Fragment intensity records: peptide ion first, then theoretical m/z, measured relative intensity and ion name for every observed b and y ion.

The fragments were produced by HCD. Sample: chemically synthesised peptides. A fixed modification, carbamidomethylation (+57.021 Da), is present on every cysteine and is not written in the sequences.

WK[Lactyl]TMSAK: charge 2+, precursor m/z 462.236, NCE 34
	mz:147.11 ab:0.47 = y1+
	mz:218.15 ab:0.27 = y2+
	mz:269.14 ab:0.01 = y5++
	mz:305.18 ab:0.73 = y3+
	mz:369.20 ab:0.01 = y6++
	mz:387.20 ab:0.17 = b2+
	mz:389.18 ab:0.01 = b6++
	mz:436.22 ab:0.30 = y4+
	mz:488.25 ab:0.11 = b3+
	mz:537.27 ab:1.00 = y5+
	mz:619.29 ab:0.01 = b4+
	mz:706.32 ab:0.01 = b5+
	mz:737.39 ab:0.83 = y6+
	mz:777.36 ab:0.01 = b6+

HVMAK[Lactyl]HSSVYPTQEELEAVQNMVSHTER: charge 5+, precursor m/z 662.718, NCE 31
	mz:175.12 ab:0.35 = y1+
	mz:237.13 ab:0.20 = b2+
	mz:287.14 ab:0.01 = y7+++
	mz:304.16 ab:0.07 = y2+
	mz:388.70 ab:0.12 = b6++
	mz:405.21 ab:0.10 = y3+
	mz:430.21 ab:0.03 = y7++
	mz:432.21 ab:0.13 = b7++
	mz:437.22 ab:0.01 = b11+++
	mz:439.21 ab:0.01 = b4+
	mz:470.90 ab:0.04 = b12+++
	mz:475.73 ab:0.43 = b8++
	mz:487.23 ab:0.18 = y8++
	mz:525.26 ab:0.65 = b9++
	mz:542.27 ab:0.23 = y4+
	mz:551.26 ab:0.27 = y9++
	mz:556.60 ab:0.05 = b14+++
	mz:591.28 ab:0.05 = y15+++
	mz:600.79 ab:0.10 = y10++
	mz:606.80 ab:1.00 = b10++
	mz:629.30 ab:0.78 = y5+
	mz:636.31 ab:0.28 = y11++
	mz:637.31 ab:0.04 = b16+++
	mz:639.33 ab:0.06 = b5+
	mz:655.32 ab:0.12 = b11++
	mz:680.32 ab:0.02 = b17+++
	mz:700.83 ab:0.37 = y12++
	mz:705.85 ab:0.03 = b12++
	mz:728.37 ab:0.32 = y6+
	mz:754.35 ab:0.03 = y19+++
	mz:757.38 ab:0.63 = y13++
	mz:769.87 ab:0.08 = b13++
	mz:776.39 ab:0.06 = b6+
	mz:834.40 ab:0.05 = b14++
	mz:845.40 ab:0.02 = y22+++
	mz:859.41 ab:0.47 = y7+
	mz:863.42 ab:0.05 = b7+
	mz:886.42 ab:0.19 = y15++
	mz:898.92 ab:0.11 = b15++
	mz:923.44 ab:0.03 = b24+++
	mz:950.45 ab:0.26 = y16++
	mz:950.45 ab:0.26 = b8+
	mz:973.45 ab:0.17 = y8+
	mz:1049.52 ab:0.10 = b9+
	mz:1055.50 ab:0.04 = b18++
	mz:1101.51 ab:0.20 = y9+
	mz:1200.58 ab:0.04 = y10+
	mz:1212.58 ab:0.40 = b10+
	mz:1271.62 ab:0.10 = y11+
	mz:1400.66 ab:0.05 = y12+

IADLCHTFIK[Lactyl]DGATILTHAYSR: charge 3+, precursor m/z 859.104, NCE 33
	mz:175.12 ab:0.37 = y1+
	mz:185.13 ab:0.17 = b2+
	mz:262.15 ab:0.05 = y2+
	mz:300.16 ab:0.25 = b3+
	mz:317.16 ab:0.19 = y5++
	mz:367.68 ab:0.16 = y6++
	mz:424.22 ab:0.11 = y7++
	mz:425.21 ab:0.14 = y3+
	mz:496.25 ab:0.31 = y4+
	mz:531.29 ab:0.14 = y9++
	mz:595.32 ab:0.09 = y11++
	mz:633.31 ab:0.49 = y5+
	mz:722.35 ab:0.06 = b12++
	mz:734.36 ab:0.84 = y6+
	mz:752.89 ab:0.10 = y13++
	mz:847.44 ab:1.00 = y7+
	mz:882.97 ab:0.07 = y15++
	mz:960.53 ab:0.47 = y8+
	mz:1002.02 ab:0.09 = y17++
	mz:1061.57 ab:0.51 = y9+
	mz:1132.61 ab:0.08 = y10+
	mz:1189.63 ab:0.34 = y11+
	mz:1196.09 ab:0.61 = y20++
	mz:1304.66 ab:0.34 = y12+
	mz:1504.78 ab:0.20 = y13+

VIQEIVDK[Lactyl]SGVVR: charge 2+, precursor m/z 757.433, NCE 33
	mz:175.12 ab:0.18 = y1+
	mz:213.16 ab:0.17 = b2+
	mz:274.19 ab:0.08 = y2+
	mz:341.22 ab:0.22 = b3+
	mz:373.26 ab:0.03 = y3+
	mz:416.73 ab:0.01 = y7++
	mz:430.28 ab:0.13 = y4+
	mz:466.26 ab:0.02 = y8++
	mz:470.26 ab:0.31 = b4+
	mz:517.31 ab:0.24 = y5+
	mz:522.81 ab:0.01 = y9++
	mz:583.34 ab:0.06 = b5+
	mz:651.36 ab:0.01 = y11++
	mz:682.41 ab:0.01 = b6+
	mz:717.43 ab:0.41 = y6+
	mz:832.45 ab:0.66 = y7+
	mz:931.52 ab:1.00 = y8+
	mz:1044.60 ab:0.56 = y9+
	mz:1173.65 ab:0.58 = y10+
	mz:1301.71 ab:0.31 = y11+
	mz:1414.79 ab:0.01 = y12+

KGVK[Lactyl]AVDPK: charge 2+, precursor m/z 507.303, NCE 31
	mz:147.11 ab:0.20 = y1+
	mz:186.12 ab:0.01 = b2+
	mz:244.17 ab:1.00 = y2+
	mz:265.15 ab:0.01 = y5++
	mz:285.19 ab:0.01 = b3+
	mz:359.19 ab:0.01 = y3+
	mz:458.26 ab:0.01 = y4+
	mz:485.31 ab:0.06 = b4+
	mz:529.30 ab:0.01 = y5+
	mz:556.35 ab:0.05 = b5+
	mz:655.41 ab:0.04 = b6+
	mz:729.41 ab:0.02 = y6+
	mz:770.44 ab:0.72 = b7+
	mz:828.48 ab:0.01 = y7+
	mz:885.50 ab:0.03 = y8+

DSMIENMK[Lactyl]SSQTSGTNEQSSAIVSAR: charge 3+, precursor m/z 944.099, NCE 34
	mz:175.12 ab:0.94 = y1+
	mz:246.16 ab:0.20 = y2+
	mz:333.19 ab:0.83 = y3+
	mz:334.11 ab:0.62 = b3+
	mz:432.26 ab:0.48 = y4+
	mz:447.19 ab:0.22 = b4+
	mz:545.34 ab:0.54 = y5+
	mz:616.38 ab:0.41 = y6+
	mz:703.41 ab:0.55 = y7+
	mz:790.44 ab:1.00 = y8+
	mz:821.32 ab:0.30 = b7+
	mz:918.50 ab:0.84 = y9+
	mz:1047.54 ab:0.56 = y10+
	mz:1161.59 ab:0.50 = y11+
	mz:1319.66 ab:0.37 = y13+
	mz:1406.69 ab:0.35 = y14+

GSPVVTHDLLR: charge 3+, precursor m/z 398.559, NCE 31
	mz:145.06 ab:0.53 = b2+
	mz:175.12 ab:0.61 = y1+
	mz:201.15 ab:0.02 = y3++
	mz:288.20 ab:0.15 = y2+
	mz:327.19 ab:0.53 = y5++
	mz:377.71 ab:0.45 = y6++
	mz:401.29 ab:0.30 = y3+
	mz:427.25 ab:0.90 = y7++
	mz:476.78 ab:0.64 = y8++
	mz:525.31 ab:1.00 = y9++
	mz:653.37 ab:0.23 = y5+
	mz:754.42 ab:0.70 = y6+
	mz:853.49 ab:0.43 = y7+
	mz:952.56 ab:0.06 = y8+

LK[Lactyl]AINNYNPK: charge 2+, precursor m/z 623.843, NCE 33
	mz:147.11 ab:0.12 = y1+
	mz:244.17 ab:0.40 = y2+
	mz:314.21 ab:0.52 = b2+
	mz:358.21 ab:0.18 = y3+
	mz:375.18 ab:0.02 = y6++
	mz:385.24 ab:0.37 = b3+
	mz:445.24 ab:0.01 = b7++
	mz:498.33 ab:0.02 = b4+
	mz:521.27 ab:0.09 = y4+
	mz:567.30 ab:0.07 = y9++
	mz:635.31 ab:0.09 = y5+
	mz:726.41 ab:0.02 = b6+
	mz:749.36 ab:0.33 = y6+
	mz:862.44 ab:0.40 = y7+
	mz:889.48 ab:0.01 = b7+
	mz:933.48 ab:1.00 = y8+
	mz:1133.59 ab:0.11 = y9+